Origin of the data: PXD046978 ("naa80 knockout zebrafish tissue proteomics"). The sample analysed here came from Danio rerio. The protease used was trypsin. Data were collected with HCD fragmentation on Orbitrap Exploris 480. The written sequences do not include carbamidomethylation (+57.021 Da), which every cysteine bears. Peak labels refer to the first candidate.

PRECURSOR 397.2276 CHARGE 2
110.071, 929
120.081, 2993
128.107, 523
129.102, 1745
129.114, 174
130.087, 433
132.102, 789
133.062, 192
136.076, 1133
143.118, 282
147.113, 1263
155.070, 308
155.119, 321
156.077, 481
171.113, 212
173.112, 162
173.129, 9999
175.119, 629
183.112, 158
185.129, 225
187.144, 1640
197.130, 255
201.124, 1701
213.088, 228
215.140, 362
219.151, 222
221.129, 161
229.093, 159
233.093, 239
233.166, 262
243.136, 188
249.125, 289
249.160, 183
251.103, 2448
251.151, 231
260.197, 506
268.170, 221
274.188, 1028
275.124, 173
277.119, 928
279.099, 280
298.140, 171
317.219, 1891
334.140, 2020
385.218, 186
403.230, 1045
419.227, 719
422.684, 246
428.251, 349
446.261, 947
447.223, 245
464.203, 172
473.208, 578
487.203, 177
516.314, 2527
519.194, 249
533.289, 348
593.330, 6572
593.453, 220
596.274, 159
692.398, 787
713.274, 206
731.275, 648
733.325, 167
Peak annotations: y1 = 147.113, y2 = 260.197, y3 = 317.219, y4 = 446.261, y5 = 593.330, y6 = 692.398, b2 = 201.124, y1-H2O = 129.102, y1-NH3 = 130.087, y4-H2O = 428.251, b2-H2O = 183.112, a2 = 173.129, internal-GL-CO = 143.118, internal-GL = 171.113, internal-FE-CO = 249.125, internal-FE = 277.119, internal-FEG = 334.140, internal-FEGL = 447.223, imm(F) = 120.081
Ranked matches:
- TVFEGLK (99%)
Modifications: none; Bonds covered: 6 of 6; Precursor neutral mass: 792.441 Da; Specificity: one end was not made by the enzyme; Residues whose order the peaks leave open: none